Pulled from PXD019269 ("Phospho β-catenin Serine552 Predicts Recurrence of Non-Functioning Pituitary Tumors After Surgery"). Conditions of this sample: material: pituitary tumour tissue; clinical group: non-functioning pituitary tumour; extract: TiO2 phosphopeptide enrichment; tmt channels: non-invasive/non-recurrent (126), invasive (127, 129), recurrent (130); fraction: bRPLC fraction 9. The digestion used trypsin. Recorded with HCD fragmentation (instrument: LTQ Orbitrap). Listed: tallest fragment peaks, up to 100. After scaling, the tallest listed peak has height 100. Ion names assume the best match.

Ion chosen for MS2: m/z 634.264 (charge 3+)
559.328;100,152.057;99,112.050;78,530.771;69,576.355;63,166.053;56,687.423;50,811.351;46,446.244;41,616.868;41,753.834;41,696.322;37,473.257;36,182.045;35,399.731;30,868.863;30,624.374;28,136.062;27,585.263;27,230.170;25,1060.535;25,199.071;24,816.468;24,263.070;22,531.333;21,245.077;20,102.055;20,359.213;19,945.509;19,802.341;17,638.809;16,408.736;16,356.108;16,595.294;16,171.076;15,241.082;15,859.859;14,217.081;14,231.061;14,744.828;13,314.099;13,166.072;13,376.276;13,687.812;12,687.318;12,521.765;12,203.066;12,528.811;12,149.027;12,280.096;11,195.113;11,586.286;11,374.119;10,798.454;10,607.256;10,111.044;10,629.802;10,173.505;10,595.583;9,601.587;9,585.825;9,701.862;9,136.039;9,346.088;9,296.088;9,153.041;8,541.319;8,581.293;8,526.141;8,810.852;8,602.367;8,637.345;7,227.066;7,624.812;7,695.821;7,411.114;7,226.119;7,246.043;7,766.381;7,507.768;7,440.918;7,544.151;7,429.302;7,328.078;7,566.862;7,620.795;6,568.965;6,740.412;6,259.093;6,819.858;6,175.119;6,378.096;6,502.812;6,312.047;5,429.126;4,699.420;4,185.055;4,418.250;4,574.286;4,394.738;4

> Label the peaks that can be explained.
102.055: a1+, 166.053: y1+, 199.071: b2-H2O+, 217.081: b2+, 230.170: intact tag, 263.070: y2-NH3+, 280.096: y2+, 346.088: int DDD, 356.108: int EED-H2O, 374.119: int EED, 378.096: y3-NH3+, 399.731: b5-H2O++, 408.736: b5++, 473.257: b6++, 521.765: b7-H2O++, 530.771: b7++, 586.286: b8-H2O++, 595.294: b8++, 629.802: b9-H2O++, 638.809: b9++, 687.318: b10-H2O++, 687.423: b4+, 687.812: b10-NH3++, 696.322: b10++, 744.828: b11-H2O++, 753.834: b11++, 798.454: b5-H2O+, 802.341: b12-H2O++, 811.351: b12++, 816.468: b5+, 859.859: b13-NH3++, 945.509: b6+, 1060.535: b7+

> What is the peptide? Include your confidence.
1) ESLK[+229.1629]EEDESDDDNM[+15.9949] | 99%

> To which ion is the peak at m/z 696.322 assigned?
Peak m/z 696.322 -> b10++: the first 10 residues (ESLKEEDESD), charge 2+.